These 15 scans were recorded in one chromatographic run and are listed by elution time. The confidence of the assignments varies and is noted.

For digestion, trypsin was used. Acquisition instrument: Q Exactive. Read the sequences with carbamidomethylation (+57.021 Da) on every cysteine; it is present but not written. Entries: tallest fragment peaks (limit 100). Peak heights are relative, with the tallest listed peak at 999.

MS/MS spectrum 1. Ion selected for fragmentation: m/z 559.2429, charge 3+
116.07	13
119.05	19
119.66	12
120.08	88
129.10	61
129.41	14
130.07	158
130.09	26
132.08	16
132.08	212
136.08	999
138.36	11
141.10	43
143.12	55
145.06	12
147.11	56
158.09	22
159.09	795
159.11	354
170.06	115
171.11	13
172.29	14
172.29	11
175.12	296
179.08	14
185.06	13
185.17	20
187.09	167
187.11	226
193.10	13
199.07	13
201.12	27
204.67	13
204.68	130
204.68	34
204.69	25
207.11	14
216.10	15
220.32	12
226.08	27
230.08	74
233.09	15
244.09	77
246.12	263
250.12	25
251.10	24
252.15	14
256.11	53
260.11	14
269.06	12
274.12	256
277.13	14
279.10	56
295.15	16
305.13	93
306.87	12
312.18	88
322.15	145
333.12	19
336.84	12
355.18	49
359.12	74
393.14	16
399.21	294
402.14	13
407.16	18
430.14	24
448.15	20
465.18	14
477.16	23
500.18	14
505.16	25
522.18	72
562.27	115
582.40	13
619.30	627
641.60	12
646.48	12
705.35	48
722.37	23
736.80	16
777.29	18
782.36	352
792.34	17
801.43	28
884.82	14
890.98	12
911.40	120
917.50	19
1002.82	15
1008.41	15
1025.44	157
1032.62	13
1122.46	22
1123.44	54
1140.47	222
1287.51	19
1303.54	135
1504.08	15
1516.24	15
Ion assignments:
- y1 +R, 175.12
- y2 +H, 312.18
- y3 +S, 399.21
- y4 +Y, 562.27
- y5 +G, 619.30
- y6 +Y, 782.36
- y7 +E, 911.40
- y8 +N, 1025.44
- y9 +D, 1140.47
- y10 +Y, 1303.54
- b2 +VS, 187.11
- y1-NH3, 158.09
- y2-NH3, 295.15
- y8-NH3, 1008.41
- y9-H2O, 1122.46
- y9-NH3, 1123.44
- y11-NH3++, 736.80
- b3-H2O, 355.18
- a2, 159.11
- internal NE-CO, 216.10
- internal NE-H2O, 226.08
- internal DN, 230.08
- internal YS-H2O, 233.09
- internal NE, 244.09
- internal SW-CO, 246.12
- internal YS, 251.10
- internal SW-H2O, 256.11
- internal SW, 274.12
- internal YD, 279.10
- internal DNE, 359.12
- internal YDN, 393.14
- internal NEY, 407.16
- internal WYD, 465.18
- internal YDNE, 522.18
- immonium Y, 136.08
- immonium W, 159.09
Leading candidate: VSWYDNEYGYSHR
Assignment confidence: firm
Modified residues: none; Matched intensity: 73%; Peptide ends: one end was not made by the enzyme

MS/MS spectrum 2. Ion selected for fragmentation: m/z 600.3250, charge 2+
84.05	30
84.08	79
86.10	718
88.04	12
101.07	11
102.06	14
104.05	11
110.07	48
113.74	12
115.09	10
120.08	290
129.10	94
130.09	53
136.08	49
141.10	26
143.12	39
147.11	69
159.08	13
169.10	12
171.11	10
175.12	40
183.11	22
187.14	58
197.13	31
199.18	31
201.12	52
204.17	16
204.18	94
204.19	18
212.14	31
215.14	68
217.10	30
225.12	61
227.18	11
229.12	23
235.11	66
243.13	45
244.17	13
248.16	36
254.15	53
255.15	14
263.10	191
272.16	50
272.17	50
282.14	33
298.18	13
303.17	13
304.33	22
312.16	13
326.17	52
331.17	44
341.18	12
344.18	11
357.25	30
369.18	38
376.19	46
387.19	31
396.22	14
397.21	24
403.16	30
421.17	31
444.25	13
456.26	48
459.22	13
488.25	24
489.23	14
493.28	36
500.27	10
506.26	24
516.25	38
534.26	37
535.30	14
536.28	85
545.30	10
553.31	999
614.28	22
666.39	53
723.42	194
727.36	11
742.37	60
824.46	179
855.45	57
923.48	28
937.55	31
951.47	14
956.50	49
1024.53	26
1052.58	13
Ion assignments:
- y1 +R, 175.12
- y2 +P, 272.17
- y4 +P(ox)A, 456.26
- y5 +P, 553.31
- y6 +I, 666.39
- y7 +G, 723.42
- y8 +T, 824.46
- y9 +L, 937.55
- y10 +D, 1052.58
- b2 +FD, 263.10
- b3 +L, 376.19
- b5 +TG, 534.26
- y2-NH3, 255.15
- y5-NH3, 536.28
- b4-H2O, 459.22
- b5-H2O, 516.25
- a2, 235.11
- a5, 506.26
- internal AP-CO, 141.10
- internal GI-CO, 143.12
- internal TG, 159.08
- internal AP, 169.10
- internal GI, 171.11
- internal LT-CO, 187.14
- internal LT-H2O, 197.13
- internal DL-CO, 201.12
- internal LT, 215.14
- internal DL, 229.12
- internal LTG-H2O, 254.15
- internal LTG, 272.16
- internal PP(ox)A, 282.14
- internal DLTG, 387.19
- immonium L/I, 86.10
- immonium D, 88.04
- immonium F, 120.08
Leading candidate: FDLTGIPP(ox)APR
Assignment confidence: fair

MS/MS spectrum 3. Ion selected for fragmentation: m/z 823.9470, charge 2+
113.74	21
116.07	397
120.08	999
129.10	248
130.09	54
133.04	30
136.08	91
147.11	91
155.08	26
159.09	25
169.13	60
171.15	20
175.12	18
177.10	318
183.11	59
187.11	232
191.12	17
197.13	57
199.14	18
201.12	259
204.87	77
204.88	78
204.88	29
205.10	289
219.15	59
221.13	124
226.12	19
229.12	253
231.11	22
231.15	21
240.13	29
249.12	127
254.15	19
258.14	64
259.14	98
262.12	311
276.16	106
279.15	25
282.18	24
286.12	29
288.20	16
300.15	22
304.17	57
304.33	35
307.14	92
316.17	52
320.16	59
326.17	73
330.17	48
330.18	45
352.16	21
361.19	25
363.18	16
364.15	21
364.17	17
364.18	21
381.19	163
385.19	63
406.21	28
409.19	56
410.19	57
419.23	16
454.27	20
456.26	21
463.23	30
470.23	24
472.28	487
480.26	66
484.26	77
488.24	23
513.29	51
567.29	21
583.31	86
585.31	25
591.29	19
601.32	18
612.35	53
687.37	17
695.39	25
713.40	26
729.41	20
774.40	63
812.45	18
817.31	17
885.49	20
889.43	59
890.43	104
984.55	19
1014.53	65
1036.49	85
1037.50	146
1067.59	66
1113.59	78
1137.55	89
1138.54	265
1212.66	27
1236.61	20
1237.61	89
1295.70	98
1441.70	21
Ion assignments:
- y1 +P, 116.07
- y2 +A, 187.11
- b2 +VE, 229.12
- b3 +T, 330.17
- b5 +GT, 488.24
- b6 +L, 601.32
- b7 +K, 729.41
- b10 +PGM, 1014.53
- b11 +V, 1113.59
- b12 +V, 1212.66
- y3-H2O, 316.17
- b5-H2O, 470.23
- b6-H2O, 583.31
- b13-H2O, 1295.70
- a2, 201.12
- internal PGM, 286.12
- internal TFA, 320.16
- internal PGMV, 385.19
- internal VTFA, 419.23
- internal PGMVV, 484.26
- internal PGMVVT, 585.31
- immonium F, 120.08
Leading candidate: VETGTLKPGMVVTFAP
Assignment confidence: firm
Modified residues: none; Matched intensity: 35%; Peptide ends: one end was not made by the enzyme

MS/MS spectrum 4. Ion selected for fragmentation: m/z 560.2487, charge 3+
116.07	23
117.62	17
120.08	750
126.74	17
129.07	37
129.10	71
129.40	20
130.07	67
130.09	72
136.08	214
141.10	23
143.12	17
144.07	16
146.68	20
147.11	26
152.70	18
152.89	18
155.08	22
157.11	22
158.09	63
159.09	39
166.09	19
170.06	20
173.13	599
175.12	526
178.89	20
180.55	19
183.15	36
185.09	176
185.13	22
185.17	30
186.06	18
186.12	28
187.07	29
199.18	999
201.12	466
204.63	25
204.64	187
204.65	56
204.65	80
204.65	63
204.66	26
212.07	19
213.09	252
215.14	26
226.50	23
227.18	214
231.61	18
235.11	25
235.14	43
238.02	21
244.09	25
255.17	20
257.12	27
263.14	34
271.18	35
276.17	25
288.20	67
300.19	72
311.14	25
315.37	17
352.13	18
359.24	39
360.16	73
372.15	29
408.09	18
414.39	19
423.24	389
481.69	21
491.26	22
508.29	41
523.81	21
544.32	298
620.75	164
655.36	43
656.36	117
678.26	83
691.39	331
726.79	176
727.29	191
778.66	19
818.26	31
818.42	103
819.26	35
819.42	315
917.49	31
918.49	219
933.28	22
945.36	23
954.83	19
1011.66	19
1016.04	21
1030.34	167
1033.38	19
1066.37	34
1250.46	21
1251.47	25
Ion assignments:
- y1 +R, 175.12
- y2 +T, 276.17
- y3 +F, 423.24
- y8++, 481.69
- y10++ +FM, 620.75
- y11++ +D, 678.26
- y12++ +P, 726.79
- b2 +II, 227.18
- y1-H2O, 157.11
- y1-NH3, 158.09
- y8-NH3, 945.36
- a2, 199.18
- internal PDF, 360.16
- immonium F, 120.08
- y12++ M+1, 727.29
Leading candidate: IIPDFMCQGGDFTR and a sodium ion in place of a proton (+21.982 Da), position not fixed by the fragments
Assignment confidence: good

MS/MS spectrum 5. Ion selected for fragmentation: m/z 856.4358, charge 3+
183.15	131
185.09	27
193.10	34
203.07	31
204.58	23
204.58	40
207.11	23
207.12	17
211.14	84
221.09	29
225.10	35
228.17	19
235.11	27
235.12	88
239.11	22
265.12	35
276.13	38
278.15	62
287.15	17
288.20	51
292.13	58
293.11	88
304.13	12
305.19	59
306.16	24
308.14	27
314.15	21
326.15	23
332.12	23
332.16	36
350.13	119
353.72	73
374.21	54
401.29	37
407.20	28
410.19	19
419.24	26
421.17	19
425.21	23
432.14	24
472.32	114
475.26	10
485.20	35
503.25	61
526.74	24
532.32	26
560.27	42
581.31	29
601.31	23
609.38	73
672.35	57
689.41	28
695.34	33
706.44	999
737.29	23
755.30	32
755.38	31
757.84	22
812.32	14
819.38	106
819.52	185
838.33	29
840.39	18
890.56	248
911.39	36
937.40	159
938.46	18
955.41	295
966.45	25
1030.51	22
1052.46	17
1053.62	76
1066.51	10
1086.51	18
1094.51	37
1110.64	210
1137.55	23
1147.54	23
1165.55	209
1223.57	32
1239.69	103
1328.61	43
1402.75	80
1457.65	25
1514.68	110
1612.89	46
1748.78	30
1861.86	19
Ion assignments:
- y2 +LR, 288.20
- y3 +I, 401.29
- y4 +A, 472.32
- y5 +H, 609.38
- y5++, 305.19
- y6 +P, 706.44
- y6++, 353.72
- y7 +L, 819.52
- y8 +A, 890.56
- y9 +Y, 1053.62
- y10 +G, 1110.64
- y11 +E, 1239.69
- y12 +Y, 1402.75
- y14 +PI, 1612.89
- b2 +DS, 203.07
- b5 +GDG, 432.14
- b8 +VSH, 755.30
- b10 +TV, 955.41
- b11 +P, 1052.46
- b11++, 526.74
- b12 +I, 1165.55
- b13 +Y, 1328.61
- b14 +E, 1457.65
- b15 +G, 1514.68
- b15++, 757.84
- b17 +YA, 1748.78
- b18 +L, 1861.86
- y6-NH3, 689.41
- b8-H2O, 737.29
- b9-H2O, 838.33
- b10-H2O, 937.40
- b12-H2O, 1147.54
- a12, 1137.55
- internal PI-CO, 183.15
- internal GY-CO, 193.10
- internal YA-CO, 207.11
- internal PH-CO, 207.12
- internal PI, 211.14
- internal GY, 221.09
- internal SH, 225.10
- internal YA, 235.11
- internal PH, 235.12
- internal HT, 239.11
- internal YE-CO, 265.12
- internal GYA, 292.13
- internal YE, 293.11
- internal PHA, 306.16
- internal SHT-H2O, 308.14
- internal SHT, 326.15
- internal YEG-H2O, 332.12
- internal YEG, 350.13
- internal PIY, 374.21
- internal ALPH, 419.24
- internal EGYA, 421.17
- internal VSHT, 425.21
- internal PIYE, 503.25
- internal PHAIL, 532.32
- internal PIYEG, 560.27
Leading candidate: DSGDGVSHTVPIYEGYALPHAILR
Assignment confidence: tentative
Could also be: DSGDGVSHTVPIYEGYALPHAIIR - tentative
Leucine and isoleucine cannot be told apart here.

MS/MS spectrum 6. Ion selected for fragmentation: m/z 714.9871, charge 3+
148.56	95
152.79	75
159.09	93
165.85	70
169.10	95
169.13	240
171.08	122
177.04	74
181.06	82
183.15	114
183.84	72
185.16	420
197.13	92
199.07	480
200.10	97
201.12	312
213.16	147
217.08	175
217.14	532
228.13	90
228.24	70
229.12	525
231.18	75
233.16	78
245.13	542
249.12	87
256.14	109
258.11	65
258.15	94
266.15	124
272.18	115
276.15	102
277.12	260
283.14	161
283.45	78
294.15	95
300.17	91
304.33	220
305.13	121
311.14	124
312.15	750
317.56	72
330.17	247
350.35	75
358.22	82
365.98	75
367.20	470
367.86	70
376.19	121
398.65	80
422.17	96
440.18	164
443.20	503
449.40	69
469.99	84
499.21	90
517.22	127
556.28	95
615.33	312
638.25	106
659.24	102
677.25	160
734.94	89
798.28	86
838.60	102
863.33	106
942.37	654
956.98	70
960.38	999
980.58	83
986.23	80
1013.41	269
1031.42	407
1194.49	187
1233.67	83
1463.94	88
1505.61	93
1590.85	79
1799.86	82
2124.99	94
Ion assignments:
- y4, 517.22
- y5 +C, 677.25
- y6 +W, 863.33
- y7 +P, 960.38
- y8 +A, 1031.42
- y9 +Y, 1194.49
- b2 +ES, 217.08
- b3 +L, 330.17
- y4-H2O, 499.21
- b2-H2O, 199.07
- b3-H2O, 312.15
- b4-H2O, 443.20
- b5-H2O, 556.28
- internal LML, 358.22
- internal VEF, 376.19
- internal EFY-H2O, 422.17
- internal EFY, 440.18
- immonium W, 159.09
Leading candidate: ESLMLVEFYAPWCGH(ox)CK
Assignment confidence: tentative

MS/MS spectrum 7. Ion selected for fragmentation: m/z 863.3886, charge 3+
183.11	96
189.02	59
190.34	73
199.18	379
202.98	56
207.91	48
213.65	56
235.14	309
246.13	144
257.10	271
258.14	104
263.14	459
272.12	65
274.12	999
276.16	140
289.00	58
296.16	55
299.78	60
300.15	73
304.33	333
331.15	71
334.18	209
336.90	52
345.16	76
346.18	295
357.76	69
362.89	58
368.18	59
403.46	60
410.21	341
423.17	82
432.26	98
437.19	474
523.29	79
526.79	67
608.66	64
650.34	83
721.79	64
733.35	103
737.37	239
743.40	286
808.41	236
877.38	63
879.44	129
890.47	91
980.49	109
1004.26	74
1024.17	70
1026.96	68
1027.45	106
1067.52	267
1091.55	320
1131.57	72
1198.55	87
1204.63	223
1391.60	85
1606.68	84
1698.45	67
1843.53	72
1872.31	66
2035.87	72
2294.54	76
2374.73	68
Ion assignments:
- y2 +EK, 276.16
- y6, 650.34
- y7 +S, 737.37
- y8 +A, 808.41
- y9 +A, 879.44
- y10 +T, 980.49
- y11 +S, 1067.52
- y12 +M, 1198.55
- y15 +E(na)QE, 1606.68
- y16++ +F, 877.38
- y19++ +ALD, 1026.96
- b2 +LC, 274.12
- b3 +Y, 437.19
- y2-H2O, 258.14
- y19-NH3, 2035.87
- a2, 246.13
- internal ALD, 300.15
- internal YVA, 334.18
- internal CYV, 423.17
- y19++ M+1, 1027.45
Leading candidate: LCYVALDFEQEMSTAASSSSLEK and a sodium ion in place of a proton (+21.982 Da), position not fixed by the fragments
Assignment confidence: good

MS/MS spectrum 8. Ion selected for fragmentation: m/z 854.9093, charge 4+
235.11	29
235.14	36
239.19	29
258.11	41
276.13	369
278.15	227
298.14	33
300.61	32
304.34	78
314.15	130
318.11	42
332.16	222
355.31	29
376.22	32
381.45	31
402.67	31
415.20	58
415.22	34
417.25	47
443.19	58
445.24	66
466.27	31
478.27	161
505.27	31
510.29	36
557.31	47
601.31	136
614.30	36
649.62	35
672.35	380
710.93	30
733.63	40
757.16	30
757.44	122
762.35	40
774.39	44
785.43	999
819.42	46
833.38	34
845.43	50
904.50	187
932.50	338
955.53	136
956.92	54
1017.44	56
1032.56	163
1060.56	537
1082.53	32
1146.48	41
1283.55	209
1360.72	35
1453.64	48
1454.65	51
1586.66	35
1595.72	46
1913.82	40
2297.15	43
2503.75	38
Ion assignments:
- y2 +MK, 278.15
- y4 +SI, 478.27
- y8, 1017.44
- y9 +E, 1146.48
- y10 +H, 1283.55
- y12 +GI, 1453.64
- y14 +AA, 1595.72
- y17++ +GME, 956.92
- b5, 601.31
- b6 +A, 672.35
- b7 +L, 785.43
- b8 +F, 932.50
- b9 +Q, 1060.56
- a7, 757.44
- a8, 904.50
- a9, 1032.56
- internal SF, 235.11
- internal FQ, 276.13
- internal APE, 298.14
- internal PSF-H2O, 314.15
- internal GME, 318.11
- internal PSF, 332.16
- internal PSFL, 445.24
- y12 M+1, 1454.65
Leading candidate: FRAPEALFQPSFLGMEAAGIHETCYN(deam)SIMK
Assignment confidence: good
Modified residues: deamidation on N26; Matched intensity: 77%

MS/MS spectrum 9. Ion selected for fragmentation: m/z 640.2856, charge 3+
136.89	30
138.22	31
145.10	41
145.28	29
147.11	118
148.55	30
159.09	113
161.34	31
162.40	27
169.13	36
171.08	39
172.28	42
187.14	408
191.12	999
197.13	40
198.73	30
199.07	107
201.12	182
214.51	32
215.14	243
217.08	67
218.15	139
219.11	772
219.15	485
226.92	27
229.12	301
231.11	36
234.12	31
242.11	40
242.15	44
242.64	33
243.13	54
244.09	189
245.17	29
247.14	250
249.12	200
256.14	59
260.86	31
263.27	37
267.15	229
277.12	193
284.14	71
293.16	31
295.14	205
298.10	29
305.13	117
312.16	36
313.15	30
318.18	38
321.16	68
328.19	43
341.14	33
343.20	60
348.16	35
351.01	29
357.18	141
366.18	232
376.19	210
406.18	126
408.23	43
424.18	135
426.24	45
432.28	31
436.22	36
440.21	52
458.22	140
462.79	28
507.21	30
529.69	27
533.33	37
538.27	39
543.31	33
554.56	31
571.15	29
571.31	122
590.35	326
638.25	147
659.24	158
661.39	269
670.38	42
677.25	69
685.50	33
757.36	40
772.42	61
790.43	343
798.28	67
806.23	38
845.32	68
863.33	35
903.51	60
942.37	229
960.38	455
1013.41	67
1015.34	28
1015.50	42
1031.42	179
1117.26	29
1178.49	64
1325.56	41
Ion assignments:
- y1 +K, 147.11
- y5, 677.25
- y6 +W, 863.33
- y7 +P, 960.38
- y8 +A, 1031.42
- y9 +F, 1178.49
- y10 +F, 1325.56
- b2 +FA, 219.11
- b3 +F, 366.18
- a2, 191.12
- internal AFV, 318.18
- internal FVE, 376.19
- internal EFF-H2O, 406.18
- internal EFF, 424.18
- immonium W, 159.09
Leading candidate: FAFVEFFAPWCGH(ox)CK
Assignment confidence: fair

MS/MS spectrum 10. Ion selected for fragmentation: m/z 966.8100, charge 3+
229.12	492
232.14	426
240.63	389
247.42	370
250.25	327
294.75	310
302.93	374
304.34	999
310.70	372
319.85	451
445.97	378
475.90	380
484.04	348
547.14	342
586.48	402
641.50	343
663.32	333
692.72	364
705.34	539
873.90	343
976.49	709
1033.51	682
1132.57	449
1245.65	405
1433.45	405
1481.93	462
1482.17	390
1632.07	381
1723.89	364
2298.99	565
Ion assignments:
- y2 +GR, 232.14
- y6, 705.34
- y9 +SAL, 976.49
- y10 +G, 1033.51
- y11 +V, 1132.57
- y12 +I, 1245.65
- b2 +EV, 229.12
Leading candidate: EVLSQYGYDGDNTPIIVGSALCALEGR as its M+1 isotope
Assignment confidence: good
Modified residues: only the fixed ones; Matched intensity: 28%

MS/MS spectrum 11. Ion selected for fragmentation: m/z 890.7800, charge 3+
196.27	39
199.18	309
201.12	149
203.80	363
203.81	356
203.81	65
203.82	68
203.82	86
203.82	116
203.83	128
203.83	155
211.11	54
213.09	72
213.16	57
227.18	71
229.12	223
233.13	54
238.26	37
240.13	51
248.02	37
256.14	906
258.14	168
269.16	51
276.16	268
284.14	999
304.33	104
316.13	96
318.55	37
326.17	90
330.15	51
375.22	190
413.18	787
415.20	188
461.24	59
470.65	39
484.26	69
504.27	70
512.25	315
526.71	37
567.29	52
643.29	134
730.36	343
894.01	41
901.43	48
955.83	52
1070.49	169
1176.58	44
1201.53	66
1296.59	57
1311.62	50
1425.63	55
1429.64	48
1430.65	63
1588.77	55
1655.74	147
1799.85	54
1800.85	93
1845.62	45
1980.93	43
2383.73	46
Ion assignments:
- y2 +EK, 276.16
- y3 +V, 375.22
- y4 +E, 504.27
- y6 +PE, 730.36
- y10, 1311.62
- y14, 1799.85
- b2 +LL, 227.18
- y2-H2O, 258.14
- a2, 199.18
- y14 M+1, 1800.85
Leading candidate: LLPWEVMPDLYFYRDPEEVEK as its M+2 isotope
Assignment confidence: good
Modified residues: none; Matched intensity: 19%

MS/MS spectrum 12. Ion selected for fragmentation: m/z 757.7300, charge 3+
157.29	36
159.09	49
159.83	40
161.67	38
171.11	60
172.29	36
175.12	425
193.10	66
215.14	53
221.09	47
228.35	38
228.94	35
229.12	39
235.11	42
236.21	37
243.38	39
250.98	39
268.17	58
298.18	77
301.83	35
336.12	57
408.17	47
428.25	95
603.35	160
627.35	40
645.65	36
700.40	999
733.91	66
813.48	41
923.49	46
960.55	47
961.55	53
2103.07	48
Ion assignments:
- y1 +R, 175.12
- y5, 603.35
- y6 +P, 700.40
- y7 +I, 813.48
- y8 +F, 960.55
- b2 +LT, 215.14
- b3-H2O, 268.17
- internal GI, 171.11
- internal GY-CO, 193.10
- internal GY, 221.09
- internal VE, 229.12
- internal AY, 235.11
- internal PTV, 298.18
- internal GYD, 336.12
- y8 M+1, 961.55
Leading candidate: LTAYQVEGIGYDFIPTVLDR as its M+1 isotope
Assignment confidence: good
Modified residues: none; Matched intensity: 73%

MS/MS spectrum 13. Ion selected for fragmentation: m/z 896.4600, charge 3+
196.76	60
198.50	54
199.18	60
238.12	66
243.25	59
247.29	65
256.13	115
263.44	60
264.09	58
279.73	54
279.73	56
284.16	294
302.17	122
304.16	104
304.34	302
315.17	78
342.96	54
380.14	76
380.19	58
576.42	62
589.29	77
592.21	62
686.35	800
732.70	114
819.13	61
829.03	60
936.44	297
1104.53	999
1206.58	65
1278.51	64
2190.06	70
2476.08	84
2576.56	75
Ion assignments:
- y2 +ER, 304.16
- y5 +GVE, 589.29
- y6 +P, 686.35
- y8 +SY, 936.44
- y10 +PA, 1104.53
- b3 +STL, 302.17
- b3-H2O, 284.16
- internal PAS-H2O, 238.12
- internal PAS, 256.13
- internal LNS, 315.17
Leading candidate: STLLNSLFLTDIYTPASYPGVEER as its M+1 isotope
Assignment confidence: good
Modified residues: none; Matched intensity: 63%

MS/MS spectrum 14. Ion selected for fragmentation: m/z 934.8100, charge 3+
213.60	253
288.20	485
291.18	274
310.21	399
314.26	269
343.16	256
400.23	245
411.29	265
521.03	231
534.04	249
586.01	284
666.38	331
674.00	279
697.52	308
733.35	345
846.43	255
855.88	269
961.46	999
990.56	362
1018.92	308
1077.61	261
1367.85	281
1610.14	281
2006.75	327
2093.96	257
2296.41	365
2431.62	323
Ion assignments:
- y2 +IR, 288.20
- y6, 733.35
- y7 +L, 846.43
- y8 +D, 961.46
- b3 +IPV, 310.21
- b6 +IEN, 666.38
- b10-H2O, 990.56
- internal NDI, 343.16
Leading candidate: IPVIENLGATLDQFDTIDLSENDIR as its M+1 isotope
Assignment confidence: fair
Could also be: IPVIENLGATLDQ(deam)FDTIDLSENDIR - speculative
Either deamidation, or the instrument picked a heavier isotope.

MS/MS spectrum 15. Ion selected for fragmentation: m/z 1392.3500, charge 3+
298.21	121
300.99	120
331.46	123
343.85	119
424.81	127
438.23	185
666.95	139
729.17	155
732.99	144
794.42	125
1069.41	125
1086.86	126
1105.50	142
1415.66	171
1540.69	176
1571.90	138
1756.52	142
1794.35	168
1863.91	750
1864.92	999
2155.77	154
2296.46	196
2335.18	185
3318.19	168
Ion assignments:
- y6, 794.42
- y12, 1540.69
- y15 +PIL, 1863.91
- y32++, 1794.35
- b3 +LAI, 298.21
- y15 M+1, 1864.92
Leading candidate: LAITSTPN(deam)QDNPLMEGVEGTAGIPILGCDVWEHAYYLK as its M+1 isotope
Assignment confidence: speculative
Could also be: LAITSTPNQDN(deam)PLMEGVEGTAGIPILGCDVWEHAYYLK as its M+1 isotope - speculative; LAITSTPNQDNPLMEGVEGTAGIPILGCDVWEHAYYLK as its M+2 isotope - speculative
Either deamidation, or the instrument picked a heavier isotope.